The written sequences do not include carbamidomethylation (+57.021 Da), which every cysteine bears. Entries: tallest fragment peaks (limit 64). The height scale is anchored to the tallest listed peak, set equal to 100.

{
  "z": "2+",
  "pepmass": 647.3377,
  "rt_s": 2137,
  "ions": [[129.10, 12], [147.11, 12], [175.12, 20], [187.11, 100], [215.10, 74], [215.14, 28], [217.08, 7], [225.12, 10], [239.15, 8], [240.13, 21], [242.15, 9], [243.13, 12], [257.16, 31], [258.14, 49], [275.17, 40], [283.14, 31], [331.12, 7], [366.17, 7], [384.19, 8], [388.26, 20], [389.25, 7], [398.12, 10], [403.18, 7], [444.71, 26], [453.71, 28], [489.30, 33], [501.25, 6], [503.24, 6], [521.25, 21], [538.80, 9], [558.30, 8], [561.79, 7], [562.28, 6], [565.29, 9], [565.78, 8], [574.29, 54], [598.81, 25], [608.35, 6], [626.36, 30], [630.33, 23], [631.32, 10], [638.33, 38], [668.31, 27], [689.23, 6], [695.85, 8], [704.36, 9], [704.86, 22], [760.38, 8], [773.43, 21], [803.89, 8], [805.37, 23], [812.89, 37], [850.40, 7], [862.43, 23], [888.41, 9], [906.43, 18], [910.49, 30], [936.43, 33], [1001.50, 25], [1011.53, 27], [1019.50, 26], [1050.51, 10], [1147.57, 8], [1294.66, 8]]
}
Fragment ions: 147.11 (y1 +K) | 275.17 (y2 +Q) | 388.26 (y3 +I) | 489.30 (y4 +T) | 626.36 (y5 +H) | 773.43 (y6 +F) | 910.49 (y7 +H) | 1011.53 (y8 +T) | 598.81 (y10²⁺ +GQ) | 283.14 (b3 +PGQ) | 384.19 (b4 +T) | 521.25 (b5 +H) | 668.31 (b6 +F) | 805.37 (b7 +H) | 403.18 (b7²⁺) | 906.43 (b8 +T) | 453.71 (b8²⁺) | 1019.50 (b9 +I) | 1147.57 (b10 +Q) | 574.29 (b10²⁺) | 129.10 (y1-H2O) | 257.16 (y2-H2O) | 258.14 (y2-NH3) | 608.35 (y5-H2O) | 561.79 (y9-NH3²⁺) | 366.17 (b4-H2O) | 503.24 (b5-H2O) | 888.41 (b8-H2O) | 444.71 (b8-H2O²⁺) | 1001.50 (b9-H2O) | 501.25 (b9-H2O²⁺) | 565.29 (b10-H2O²⁺) | 565.78 (b10-NH3²⁺) | 638.33 (parent-H2O²⁺) | 215.14 (internal-TI) | 242.15 (internal-IQ)
First choice: PGQTHFHTIQK (99%)
Mods: none; Chemical formula: C58H88N18O16; Calculated mass: 1292.6626 Da; Explained intensity: 60%; Backbone bonds with an ion: 9 of 10; Species: Homo sapiens; Observed mass: 1292.661 Da

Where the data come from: The sample is from Homo sapiens. Fragmentation = HCD.